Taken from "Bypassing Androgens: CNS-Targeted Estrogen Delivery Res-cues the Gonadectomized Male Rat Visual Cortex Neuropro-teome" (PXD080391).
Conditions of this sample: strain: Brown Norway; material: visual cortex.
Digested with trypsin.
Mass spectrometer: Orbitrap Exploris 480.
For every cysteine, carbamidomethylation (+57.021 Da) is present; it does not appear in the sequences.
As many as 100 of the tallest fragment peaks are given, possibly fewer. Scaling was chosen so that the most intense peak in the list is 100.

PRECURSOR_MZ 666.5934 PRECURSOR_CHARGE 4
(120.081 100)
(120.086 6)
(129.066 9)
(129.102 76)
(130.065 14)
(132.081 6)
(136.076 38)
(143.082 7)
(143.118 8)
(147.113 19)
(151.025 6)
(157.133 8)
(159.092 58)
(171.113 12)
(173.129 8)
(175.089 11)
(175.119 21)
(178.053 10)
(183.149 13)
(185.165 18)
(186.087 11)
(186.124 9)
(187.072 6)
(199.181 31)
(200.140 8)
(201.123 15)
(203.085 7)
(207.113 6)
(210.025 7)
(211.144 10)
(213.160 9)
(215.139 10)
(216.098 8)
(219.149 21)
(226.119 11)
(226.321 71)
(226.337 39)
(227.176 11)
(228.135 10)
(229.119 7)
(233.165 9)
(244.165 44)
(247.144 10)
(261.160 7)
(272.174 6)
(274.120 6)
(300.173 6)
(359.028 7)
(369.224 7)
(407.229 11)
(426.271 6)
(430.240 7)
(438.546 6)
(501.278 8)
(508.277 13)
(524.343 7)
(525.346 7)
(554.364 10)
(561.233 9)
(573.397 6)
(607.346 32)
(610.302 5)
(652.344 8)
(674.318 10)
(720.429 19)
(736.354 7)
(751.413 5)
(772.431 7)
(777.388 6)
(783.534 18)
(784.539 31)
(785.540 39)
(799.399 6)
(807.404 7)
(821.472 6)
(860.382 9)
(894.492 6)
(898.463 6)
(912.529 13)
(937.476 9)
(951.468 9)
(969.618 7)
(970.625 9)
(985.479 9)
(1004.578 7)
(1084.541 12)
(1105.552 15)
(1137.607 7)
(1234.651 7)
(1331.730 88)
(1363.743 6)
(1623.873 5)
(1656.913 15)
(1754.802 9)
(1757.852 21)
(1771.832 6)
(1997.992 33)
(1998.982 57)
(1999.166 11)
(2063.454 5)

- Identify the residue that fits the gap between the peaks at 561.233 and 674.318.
  Observed difference: 113.085. Matching residue: leucine or isoleucine (L/I). Residue mass: 113.084.

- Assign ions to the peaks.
  m/z 147.113: y(1)
m/z 244.165: y(2)
m/z 407.229: y(3)
m/z 508.277: y(4)
m/z 607.346: y(5)
m/z 720.429: y(6)
m/z 1656.913: y(14)
m/z 186.124: b(2)
m/z 561.233: b(5)
m/z 674.318: b(6)
m/z 860.382: b(8)
m/z 1757.852: b(16)
m/z 807.404: b(21)(3+)
m/z 129.102: y(1)-18
m/z 652.344: internal-PVRPSD
m/z 120.081: imm. F
m/z 136.076: imm. Y
m/z 159.092: imm. W

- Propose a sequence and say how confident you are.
  GKMEDIADFPVRPSDVWIVTYPK
Estimated confidence: near certain, 99%
Next best: nothing close

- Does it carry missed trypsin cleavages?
  1 in total, after K2.

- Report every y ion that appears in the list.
  y1, y2, y3, y4, y5, y6 and y14.

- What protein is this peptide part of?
  Sulfotransferase 4A1 (Sult4a1, P63047), residues 33 to 55.

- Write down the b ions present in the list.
  b2, b5, b6, b8, b16 and b21.